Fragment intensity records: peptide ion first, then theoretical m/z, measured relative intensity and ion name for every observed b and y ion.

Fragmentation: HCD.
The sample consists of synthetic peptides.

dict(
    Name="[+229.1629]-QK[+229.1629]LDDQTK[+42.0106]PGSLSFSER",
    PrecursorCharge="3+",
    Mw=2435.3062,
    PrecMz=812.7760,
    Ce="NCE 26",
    m_z=np.array([175.12,414.79,472.30,490.25,529.82,575.30,593.85,625.29,644.37,729.42,738.38,806.46,882.43,950.03,979.48,1131.60,1149.59,1378.70,1457.84,1493.72]),
    ab=np.array([7,4,46,16,72,5,10,3,14,100,3,15,3,2,55,4,4,10,4,6]),
    assignment=["y1","b3^2","b4^2","y9^2","b5^2","y10^2","b6^2","y5","b7^2","b8^2","y6","b10^2","y8","b13^2","y9","b16^2","y10","y12","b8","y13"]
)

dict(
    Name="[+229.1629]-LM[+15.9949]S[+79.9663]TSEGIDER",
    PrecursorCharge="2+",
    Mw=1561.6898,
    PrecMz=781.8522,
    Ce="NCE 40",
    m_z=np.array([175.12,304.16,343.25,419.19,490.29,532.27,589.29,718.34,805.37,906.42]),
    ab=np.array([32,100,20,4,3,2,13,3,6,5]),
    assignment=["y1","y2","b1","y3","b2","y4","y5","y6","y7","y8"]
)

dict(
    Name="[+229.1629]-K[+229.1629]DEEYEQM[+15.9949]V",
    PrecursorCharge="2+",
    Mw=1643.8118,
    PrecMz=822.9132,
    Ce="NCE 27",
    m_z=np.array([265.12,393.18,480.77,522.22,562.31,587.43,626.83,685.29,690.86,702.46,764.37,831.50,943.37,960.54,1123.60,1252.65,1380.70]),
    ab=np.array([20,12,11,2,8,5,32,4,91,17,100,4,2,8,7,13,8]),
    assignment=["y2","y3","b4^2","y4","b5^2","b1","b6^2","y5","b7^2","b2","b8^2","b3","y7","b4","b5","b6","b7"]
)

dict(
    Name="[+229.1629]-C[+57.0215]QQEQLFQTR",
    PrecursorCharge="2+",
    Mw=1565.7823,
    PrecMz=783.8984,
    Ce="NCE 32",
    m_z=np.array([175.12,276.17,390.20,404.23,518.26,551.29,646.32,664.38,792.44,903.42,921.48,1016.50,1049.54,1163.57,1177.60,1291.63,1392.68]),
    ab=np.array([78,20,62,23,35,24,48,28,59,100,34,97,40,55,52,27,27]),
    assignment=["y1","y2","b1","y3","b2","y4","b3","y5","y6","b5","y7","b6","y8","b7","y9","b8","b9"]
)

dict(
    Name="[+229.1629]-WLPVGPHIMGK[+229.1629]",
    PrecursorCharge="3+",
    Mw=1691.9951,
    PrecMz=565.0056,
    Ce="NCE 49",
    m_z=np.array([376.28,407.74,416.25,433.30,508.80,529.33,564.34,565.34,626.39,677.42,725.45,782.48,814.48]),
    ab=np.array([10,1,52,30,2,100,40,8,5,13,11,35,2]),
    assignment=["y1","y5^2","b1","y2","b7^2","b2","y3","b8^2","b3","y4","b4","b5","y5"]
)

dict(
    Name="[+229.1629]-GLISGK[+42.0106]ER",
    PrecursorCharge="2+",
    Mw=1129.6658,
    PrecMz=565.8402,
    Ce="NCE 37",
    m_z=np.array([175.12,287.19,304.16,400.28,474.27,513.36,531.29,600.39,618.32,657.41,731.40,827.52,844.49]),
    ab=np.array([100,30,5,48,1,32,8,14,18,16,11,10,3]),
    assignment=["y1","b1","y2","b2","y3","b3","y4","b4","y5","b5","y6","b6","y7"]
)

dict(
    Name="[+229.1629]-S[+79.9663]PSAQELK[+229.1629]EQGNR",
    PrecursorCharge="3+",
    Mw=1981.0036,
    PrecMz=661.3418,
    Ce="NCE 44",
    m_z=np.array([175.12,289.16,346.18,397.17,474.24,480.77,537.32,601.84,603.28,665.87,701.39,744.90,793.43,960.54,1073.63,1202.67,1330.73,1401.76,1488.80]),
    ab=np.array([100,9,29,56,69,8,22,7,27,10,22,14,36,12,8,8,5,6,6]),
    assignment=["y1","y2","y3","b1","y4","y6^2","y7^2","y8^2","y5","y9^2","y10^2","y11^2","y12^2","y6","y7","y8","y9","y10","y11"]
)

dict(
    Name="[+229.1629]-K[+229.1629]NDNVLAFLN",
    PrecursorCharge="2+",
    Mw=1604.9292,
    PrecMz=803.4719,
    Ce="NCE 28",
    m_z=np.array([133.06,246.14,393.21,464.25,515.31,571.85,577.33,607.37,680.90,737.45,790.45,816.50,1029.61,1142.69,1213.73,1360.80]),
    ab=np.array([2,6,3,2,8,24,2,64,100,70,1,5,3,4,5,2]),
    assignment=["y1","y2","y3","y4","b5^2","b6^2","y5","b7^2","b8^2","b9^2","y7","b3","b5","b6","b7","b8"]
)

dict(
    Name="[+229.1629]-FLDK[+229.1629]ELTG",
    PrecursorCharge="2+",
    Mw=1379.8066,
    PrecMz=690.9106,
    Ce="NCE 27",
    m_z=np.array([177.09,290.17,377.24,481.81,490.32,546.33,602.87,605.35,653.39,776.47,891.50,1004.58]),
    ab=np.array([1,2,20,8,11,49,100,84,73,59,8,11]),
    assignment=["y2","y3","b1","b4^2","b2","b5^2","b6^2","b3","b7^2","y5","y6","y7"]
)

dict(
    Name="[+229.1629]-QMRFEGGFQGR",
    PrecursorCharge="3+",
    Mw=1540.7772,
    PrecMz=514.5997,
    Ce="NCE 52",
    m_z=np.array([120.08,175.12,232.14,323.19,358.23,360.20,489.27,489.76,507.27,518.27,564.29,621.31,750.35,897.42]),
    ab=np.array([100,23,7,4,34,3,10,4,2,5,2,10,3,2]),
    assignment=["imm. F","y1","y2","b3^2","b1","y3","b2","b6^2","y4","b7^2","y5","y6","y7","y8"]
)